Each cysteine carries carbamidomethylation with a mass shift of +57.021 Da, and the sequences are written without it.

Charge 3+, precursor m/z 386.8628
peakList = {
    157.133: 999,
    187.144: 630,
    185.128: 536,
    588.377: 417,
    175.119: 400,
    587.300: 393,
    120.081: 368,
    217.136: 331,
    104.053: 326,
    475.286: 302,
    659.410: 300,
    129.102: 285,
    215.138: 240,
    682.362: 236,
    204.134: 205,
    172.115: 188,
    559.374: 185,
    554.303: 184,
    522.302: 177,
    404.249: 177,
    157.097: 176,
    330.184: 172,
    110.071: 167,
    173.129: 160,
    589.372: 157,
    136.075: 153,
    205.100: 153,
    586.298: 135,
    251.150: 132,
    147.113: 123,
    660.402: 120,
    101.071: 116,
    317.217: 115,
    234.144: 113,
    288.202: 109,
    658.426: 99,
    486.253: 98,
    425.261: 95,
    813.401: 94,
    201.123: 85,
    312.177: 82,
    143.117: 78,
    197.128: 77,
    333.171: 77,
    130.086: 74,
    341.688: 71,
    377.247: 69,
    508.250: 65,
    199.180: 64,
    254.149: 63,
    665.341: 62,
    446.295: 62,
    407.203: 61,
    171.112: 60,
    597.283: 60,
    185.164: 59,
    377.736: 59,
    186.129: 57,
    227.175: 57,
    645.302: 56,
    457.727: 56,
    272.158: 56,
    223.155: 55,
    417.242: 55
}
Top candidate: MLTMQELHR 99%
Matched intensity: 22%
Identified fragments: 175.119 y1 | 312.177 y2 | 425.261 y3 | 554.303 y4 | 682.362 y5 | 341.688 y5(2+) | 813.401 y6 | 407.203 y6(2+) | 457.727 y7(2+) | 665.341 y5-NH3 | 333.171 y5-NH3(2+) | 217.136 a2 | 508.250 internal QELH | 101.071 Q immonium | 104.053 M immonium | 110.071 H immonium

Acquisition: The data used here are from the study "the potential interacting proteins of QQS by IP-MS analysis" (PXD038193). The sample is from Arabidopsis thaliana. Sample conditions: material: anthers; time: flower stage 12-15; genotype: wild type; extract: anti-FLAG immunoprecipitation. Digestion enzyme: trypsin. Instrument used: LTQ. Fragmentation used: HCD.